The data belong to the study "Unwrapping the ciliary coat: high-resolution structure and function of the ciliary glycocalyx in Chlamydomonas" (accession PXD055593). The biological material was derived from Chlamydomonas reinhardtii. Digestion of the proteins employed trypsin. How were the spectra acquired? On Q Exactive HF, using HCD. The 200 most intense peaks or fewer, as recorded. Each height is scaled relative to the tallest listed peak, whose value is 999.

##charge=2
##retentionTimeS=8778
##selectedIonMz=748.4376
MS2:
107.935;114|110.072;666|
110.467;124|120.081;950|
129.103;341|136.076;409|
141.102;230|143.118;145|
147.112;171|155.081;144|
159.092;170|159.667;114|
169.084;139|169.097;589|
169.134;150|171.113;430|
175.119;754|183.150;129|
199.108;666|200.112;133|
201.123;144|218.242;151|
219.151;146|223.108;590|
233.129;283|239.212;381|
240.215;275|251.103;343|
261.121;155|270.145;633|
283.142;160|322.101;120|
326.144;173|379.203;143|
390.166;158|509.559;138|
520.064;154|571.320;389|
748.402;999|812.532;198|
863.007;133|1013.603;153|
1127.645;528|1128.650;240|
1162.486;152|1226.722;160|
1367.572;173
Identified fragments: 171.113 a2+, 175.119 y1+, 199.108 b2+, 200.112 b2+ M+1, 270.145 b3+, 812.532 y7+, 1013.603 y9+, 1127.645 y10+, 1128.650 y10+ M+1, 1226.722 y11+
Sequence: TPAVNNSNALLLLR
Confidence in the match: 90%
Modifications: none
Formula: C65H114N20O20
Calculated mass: 1494.8518 Da
Precursor error: +5.9 ppm
Matched intensity: 28%
Bonds covered: 6 of 13
Protein: Uncharacterized protein (CHLRE_14g611100v5, A0A2K3CX87)
Location: 294-307
Taxon: Chlamydomonas reinhardtii
Precursor neutral mass: 1494.861 Da
Order not fixed by the main ion series: T1-P2, N6-S7, N8-L13